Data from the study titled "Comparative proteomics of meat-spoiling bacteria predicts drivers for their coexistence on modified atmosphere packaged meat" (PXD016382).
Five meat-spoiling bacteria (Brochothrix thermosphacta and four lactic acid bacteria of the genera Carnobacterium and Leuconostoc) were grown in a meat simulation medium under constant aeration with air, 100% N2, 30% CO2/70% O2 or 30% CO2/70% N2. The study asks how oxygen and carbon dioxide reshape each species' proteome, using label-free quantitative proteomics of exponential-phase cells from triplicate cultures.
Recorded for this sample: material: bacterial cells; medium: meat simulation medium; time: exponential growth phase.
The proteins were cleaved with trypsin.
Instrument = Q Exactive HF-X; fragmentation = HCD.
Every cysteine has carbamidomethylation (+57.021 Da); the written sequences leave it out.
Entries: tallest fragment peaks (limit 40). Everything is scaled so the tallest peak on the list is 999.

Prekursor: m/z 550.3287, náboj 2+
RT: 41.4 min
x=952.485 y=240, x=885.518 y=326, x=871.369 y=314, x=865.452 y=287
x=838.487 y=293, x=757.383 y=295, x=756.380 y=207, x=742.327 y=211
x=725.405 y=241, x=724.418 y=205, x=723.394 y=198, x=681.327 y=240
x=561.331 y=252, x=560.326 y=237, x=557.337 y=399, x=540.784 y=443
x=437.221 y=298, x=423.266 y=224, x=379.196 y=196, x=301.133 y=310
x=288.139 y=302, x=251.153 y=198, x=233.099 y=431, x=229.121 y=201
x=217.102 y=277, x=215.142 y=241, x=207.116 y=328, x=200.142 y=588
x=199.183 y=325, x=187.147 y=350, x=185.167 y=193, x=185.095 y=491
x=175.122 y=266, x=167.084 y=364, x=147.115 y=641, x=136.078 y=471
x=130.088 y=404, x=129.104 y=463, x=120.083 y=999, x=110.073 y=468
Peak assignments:
y1-NH3 130.088
y1 147.115
a2 187.147
b2 215.142
y5 557.337
y8 885.518
Candidate sequences:
1. ITSQLPLAEK (prob. 90%)
Bonds covered: 3 of 9 | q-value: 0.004 | Protein's organism: Brochothrix thermosphacta | Order not fixed by the main ion series: I1-T2, S3-L5, P6-E9